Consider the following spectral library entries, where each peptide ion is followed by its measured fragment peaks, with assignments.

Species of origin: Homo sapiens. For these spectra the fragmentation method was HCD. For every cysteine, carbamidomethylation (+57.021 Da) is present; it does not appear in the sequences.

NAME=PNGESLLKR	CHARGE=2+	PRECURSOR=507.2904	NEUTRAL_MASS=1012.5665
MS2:
moz = 115.0870; intensity = 9
moz = 120.0810; intensity = 2
moz = 125.0710; intensity = 2
moz = 129.1026; intensity = 3
moz = 135.1166; intensity = 2
moz = 136.0756; intensity = 19
moz = 139.1116; intensity = 2
moz = 149.1324; intensity = 2
moz = 163.1478; intensity = 2
moz = 167.0811; intensity = 16
moz = 172.0715; intensity = 2; annotation = int(NG)
moz = 175.1190; intensity = 34; annotation = y1
moz = 184.1079; intensity = 13; annotation = a2
moz = 195.0759; intensity = 2; annotation = b2-NH3
moz = 211.0941; intensity = 2
moz = 212.1028; intensity = 43; annotation = b2
moz = 213.0856; intensity = 2
moz = 215.1383; intensity = 3
moz = 219.2102; intensity = 8
moz = 233.1295; intensity = 2
moz = 237.2212; intensity = 10
moz = 240.0113; intensity = 2
moz = 247.1638; intensity = 2
moz = 269.1242; intensity = 13; annotation = b3
moz = 277.1056; intensity = 2
moz = 286.1863; intensity = 2; annotation = y2-NH3
moz = 301.1153; intensity = 2; annotation = int(NGE)
moz = 303.2137; intensity = 11; annotation = y2
moz = 335.1362; intensity = 2
moz = 353.1465; intensity = 12
moz = 370.1737; intensity = 2; annotation = a4
moz = 376.1483; intensity = 3
moz = 381.1401; intensity = 12; annotation = b4-NH3
moz = 382.5003; intensity = 2
moz = 387.1887; intensity = 2; annotation = int(GESL)
moz = 398.1653; intensity = 13; annotation = b4
moz = 401.7425; intensity = 4; annotation = y7^2
moz = 416.2977; intensity = 18; annotation = y3
moz = 418.8138; intensity = 2
moz = 441.7419; intensity = 2
moz = 450.2509; intensity = 12; annotation = y8-NH3^2
moz = 458.7645; intensity = 28; annotation = y8^2
moz = 463.7566; intensity = 9
moz = 475.2150; intensity = 3
moz = 489.7721; intensity = 12
moz = 498.2831; intensity = 23; annotation = prec-H2O^2
moz = 498.7780; intensity = 70; annotation = prec-NH3^2
moz = 529.3829; intensity = 11; annotation = y4
moz = 563.2482; intensity = 3
moz = 580.3094; intensity = 3
moz = 594.0541; intensity = 2
moz = 598.2867; intensity = 2; annotation = b6
moz = 610.2884; intensity = 7
moz = 616.4128; intensity = 59; annotation = y5
moz = 616.5098; intensity = 3
moz = 745.4567; intensity = 15; annotation = y6
moz = 785.4490; intensity = 2; annotation = y7-NH3
moz = 802.4769; intensity = 100; annotation = y7
moz = 881.4857; intensity = 14
moz = 899.4946; intensity = 22; annotation = y8-NH3
moz = 916.5189; intensity = 96; annotation = y8
moz = 916.6985; intensity = 3
moz = 926.5044; intensity = 8
moz = 927.4974; intensity = 16
//
Conf.: very high

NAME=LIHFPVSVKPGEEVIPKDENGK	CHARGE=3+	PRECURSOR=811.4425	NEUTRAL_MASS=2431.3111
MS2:
moz = 110.0712; intensity = 64; annotation = H immonium
moz = 120.0806; intensity = 7; annotation = F immonium
moz = 129.1019; intensity = 47; annotation = y1-H2O
moz = 130.0857; intensity = 4; annotation = y1-NH3
moz = 136.0755; intensity = 5
moz = 138.0657; intensity = 4
moz = 147.1124; intensity = 6; annotation = y1
moz = 155.0809; intensity = 4; annotation = int(PG)
moz = 169.1333; intensity = 9; annotation = int(PV-CO)
moz = 197.1279; intensity = 10; annotation = int(PV)
moz = 199.1800; intensity = 10; annotation = a2
moz = 204.1335; intensity = 8; annotation = y2
moz = 214.1185; intensity = 5
moz = 226.1542; intensity = 4; annotation = int(KP)
moz = 251.1501; intensity = 5; annotation = int(IH)
moz = 257.1390; intensity = 32; annotation = int(HF-CO)
moz = 266.1490; intensity = 8; annotation = int(PVS-H2O)
moz = 279.1433; intensity = 4
moz = 284.1231; intensity = 6; annotation = int(PGE)
moz = 284.1589; intensity = 15; annotation = int(PVS)
moz = 285.1338; intensity = 57; annotation = int(HF)
moz = 315.2027; intensity = 4; annotation = int(SVK)
moz = 318.1761; intensity = 7; annotation = y3
moz = 337.2209; intensity = 4
moz = 346.2224; intensity = 13; annotation = b3-H2O
moz = 355.2328; intensity = 7
moz = 364.2331; intensity = 100; annotation = b3
moz = 365.2311; intensity = 21
moz = 366.1285; intensity = 7
moz = 366.2186; intensity = 4
moz = 383.2275; intensity = 13; annotation = int(PVSV)
moz = 398.2164; intensity = 6; annotation = int(IHF)
moz = 413.1640; intensity = 7; annotation = int(PGEE)
moz = 426.2112; intensity = 10
moz = 447.2173; intensity = 8; annotation = y4
moz = 483.3069; intensity = 17; annotation = a4
moz = 511.3059; intensity = 31; annotation = b4
moz = 512.2308; intensity = 7; annotation = int(PGEEV)
moz = 562.2438; intensity = 11; annotation = y5
moz = 584.2648; intensity = 4; annotation = int(PKDEN)
moz = 625.3189; intensity = 8; annotation = int(PGEEVI)
moz = 659.2946; intensity = 4
moz = 690.3409; intensity = 4; annotation = y6
moz = 706.3565; intensity = 11; annotation = y13^2
moz = 718.8445; intensity = 7
moz = 736.0532; intensity = 7; annotation = y20^3
moz = 753.4184; intensity = 8
moz = 769.3806; intensity = 8; annotation = y7-H2O
moz = 770.3804; intensity = 15
moz = 770.9100; intensity = 6
moz = 787.3912; intensity = 69; annotation = y7
moz = 863.4479; intensity = 5; annotation = y16^2
moz = 900.4786; intensity = 12; annotation = y8
moz = 952.5091; intensity = 6; annotation = y18-H2O^2
moz = 953.0061; intensity = 10; annotation = y18-NH3^2
moz = 953.9830; intensity = 4
moz = 961.5124; intensity = 44; annotation = y18^2
moz = 999.5341; intensity = 4; annotation = y9
moz = 1022.5711; intensity = 4
moz = 1035.0491; intensity = 11; annotation = y19^2
moz = 1135.6315; intensity = 11
moz = 1282.6857; intensity = 4
moz = 1394.6815; intensity = 5; annotation = y13-NH3
moz = 1411.7025; intensity = 30; annotation = y13
//
Conf.: very high

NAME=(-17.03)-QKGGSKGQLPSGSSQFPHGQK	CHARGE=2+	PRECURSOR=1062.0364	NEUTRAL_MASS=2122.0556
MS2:
moz = 111.5738; intensity = 3
moz = 129.1027; intensity = 5; annotation = y1-H2O
moz = 186.0883; intensity = 3; annotation = int(GQ)
moz = 208.4423; intensity = 3
moz = 227.4668; intensity = 3
moz = 235.1192; intensity = 5; annotation = int(PH)
moz = 240.1330; intensity = 3; annotation = b2
moz = 332.1923; intensity = 28; annotation = y3
moz = 354.1790; intensity = 5; annotation = b4
moz = 423.1987; intensity = 6; annotation = b5-H2O
moz = 441.2096; intensity = 3; annotation = b5
moz = 461.6668; intensity = 3
moz = 469.2536; intensity = 13; annotation = y4
moz = 525.1579; intensity = 3
moz = 531.2658; intensity = 3
moz = 548.2969; intensity = 12
moz = 551.2961; intensity = 6; annotation = b6-H2O
moz = 566.3054; intensity = 72; annotation = y5
moz = 569.3036; intensity = 28; annotation = b6
moz = 608.3170; intensity = 5; annotation = b7-H2O
moz = 626.3290; intensity = 4; annotation = b7
moz = 643.3583; intensity = 3
moz = 713.3766; intensity = 11; annotation = y6
moz = 754.3830; intensity = 27; annotation = b8
moz = 831.4535; intensity = 3
moz = 839.4792; intensity = 16; annotation = a9
moz = 841.9371; intensity = 3; annotation = y16^2
moz = 849.4562; intensity = 3; annotation = b9-H2O
moz = 850.4424; intensity = 3; annotation = b9-NH3
moz = 867.4657; intensity = 79; annotation = b9
moz = 896.9464; intensity = 3
moz = 924.9575; intensity = 6; annotation = b19^2
moz = 925.4369; intensity = 4
moz = 928.4616; intensity = 4; annotation = y8
moz = 933.4603; intensity = 3; annotation = y19-H2O^2
moz = 933.9683; intensity = 5; annotation = y19-NH3^2
moz = 942.4761; intensity = 5; annotation = y19^2
moz = 988.9903; intensity = 3; annotation = b20^2
moz = 989.4827; intensity = 19
moz = 997.9867; intensity = 12
moz = 1015.4926; intensity = 4; annotation = y9
moz = 1044.0258; intensity = 4
moz = 1051.5625; intensity = 4; annotation = b11
moz = 1053.0354; intensity = 15; annotation = prec-H2O^2
moz = 1053.5261; intensity = 33; annotation = prec-NH3^2
moz = 1072.5283; intensity = 5; annotation = y10
moz = 1159.5544; intensity = 5; annotation = y11
moz = 1238.6062; intensity = 4; annotation = y12-H2O
moz = 1239.5911; intensity = 6; annotation = y12-NH3
moz = 1255.6473; intensity = 4
moz = 1256.6041; intensity = 100; annotation = y12
moz = 1369.6847; intensity = 17; annotation = y13
moz = 1554.7754; intensity = 16; annotation = y15
moz = 1555.7559; intensity = 14
moz = 1557.7683; intensity = 22; annotation = b16
moz = 1792.8440; intensity = 3
//
Conf.: very high